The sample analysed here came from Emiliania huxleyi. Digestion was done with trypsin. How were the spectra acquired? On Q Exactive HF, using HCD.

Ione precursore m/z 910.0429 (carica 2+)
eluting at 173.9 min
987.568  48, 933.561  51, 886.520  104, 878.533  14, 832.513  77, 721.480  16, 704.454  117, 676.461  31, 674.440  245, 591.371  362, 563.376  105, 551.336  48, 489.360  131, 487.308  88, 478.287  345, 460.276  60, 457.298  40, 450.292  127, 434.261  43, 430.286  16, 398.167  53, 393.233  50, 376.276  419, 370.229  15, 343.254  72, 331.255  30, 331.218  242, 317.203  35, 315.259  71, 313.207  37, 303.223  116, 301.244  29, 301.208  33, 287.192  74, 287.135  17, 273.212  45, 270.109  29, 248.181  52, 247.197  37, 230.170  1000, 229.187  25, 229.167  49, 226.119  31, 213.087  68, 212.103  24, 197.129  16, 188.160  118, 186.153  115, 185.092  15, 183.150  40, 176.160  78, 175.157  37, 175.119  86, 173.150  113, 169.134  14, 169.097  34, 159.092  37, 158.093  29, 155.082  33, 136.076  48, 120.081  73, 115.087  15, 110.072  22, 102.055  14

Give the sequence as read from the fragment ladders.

Neutral mass 1818.071 Da (precursor m/z 910.0429, 2+).

y series, C-terminal residue first, counted from water plus a proton (19.018):
y1 376.276: +357.258 = K(+229.16)
y2 489.360: +113.084 = L/I
y4 674.440: +185.080 = a gap, perhaps A + N, or G + Q
y6 886.520: +212.080 = a gap, perhaps D + P
y7 987.568: +101.048 = T
Final y -> MH+: 831.51 = a stretch of undetermined residues

From a start of one proton (1.007), the b ions read from the N-terminal end:
b1 331.218: +330.211 = T with the terminal +229.16
b2 478.287: +147.069 = F
b3 591.371: +113.084 = L/I
b4 704.454: +113.083 = L/I
b5 832.513: +128.059 = Q
b6 933.561: +101.048 = T

What the steps support is (tmt)-TFLLQT<212.080><185.080>LK(tmt); they leave the rest open. I and L are not distinguished.

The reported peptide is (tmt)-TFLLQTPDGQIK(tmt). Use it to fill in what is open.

PD weighs 212.080, for the gap of 212.080.
GQ weighs 185.080, for the gap of 185.080.
Whole peptide: calculated 1818.066 Da, measured 1818.071.

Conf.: near certain
Peak labels: 376.276 y1, 489.360 y2, 674.440 y4, 886.520 y6, 987.568 y7, 331.218 b1, 478.287 b2, 591.371 b3, 704.454 b4, 832.513 b5, 933.561 b6, 460.276 b2-H2O, 303.223 a1, 450.292 a2, 563.376 a3, 676.461 a4, 185.092 PD-CO internal, 213.087 PD internal, 270.109 PDG internal, 398.167 PDGQ internal, 120.081 Imm-F, 230.170 tag ion